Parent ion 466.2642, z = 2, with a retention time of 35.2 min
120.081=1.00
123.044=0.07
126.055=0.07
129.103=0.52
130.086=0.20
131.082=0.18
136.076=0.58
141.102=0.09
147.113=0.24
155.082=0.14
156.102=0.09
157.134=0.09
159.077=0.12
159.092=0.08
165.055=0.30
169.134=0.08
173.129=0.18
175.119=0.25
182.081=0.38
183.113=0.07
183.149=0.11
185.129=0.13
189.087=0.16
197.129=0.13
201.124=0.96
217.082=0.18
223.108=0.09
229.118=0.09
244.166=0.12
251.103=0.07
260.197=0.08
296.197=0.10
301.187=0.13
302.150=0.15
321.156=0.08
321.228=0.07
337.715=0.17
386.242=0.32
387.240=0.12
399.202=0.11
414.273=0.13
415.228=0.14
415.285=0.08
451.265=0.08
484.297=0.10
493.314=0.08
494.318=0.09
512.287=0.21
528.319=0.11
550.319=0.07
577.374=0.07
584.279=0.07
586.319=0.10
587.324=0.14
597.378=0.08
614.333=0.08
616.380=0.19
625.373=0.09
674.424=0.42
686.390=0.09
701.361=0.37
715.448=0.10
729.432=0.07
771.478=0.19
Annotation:
y1	175.119
y6	616.380
y7	715.448
b2	217.082
a2	189.087
Putative IDs: {"SEVSALLGR": "outside chance, 35%"}

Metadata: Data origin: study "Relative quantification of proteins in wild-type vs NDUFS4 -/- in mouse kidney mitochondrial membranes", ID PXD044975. Sample source (organism): Mus musculus. Kidney mitochondrial membranes (20 µg) digested with trypsin in 0.5% deoxycholate for 48 h; deoxycholate removed by ethyl acetate extraction; nano C18 reverse-phase LC, 84 min gradient; Q Exactive Plus, HCD top-10 DDA, label-free. The sample: material: kidney mitochondrial membranes; genotype: wild type; health: healthy; time: age 4-5 weeks. Enzyme used for proteolysis: trypsin. Fragmentation by HCD.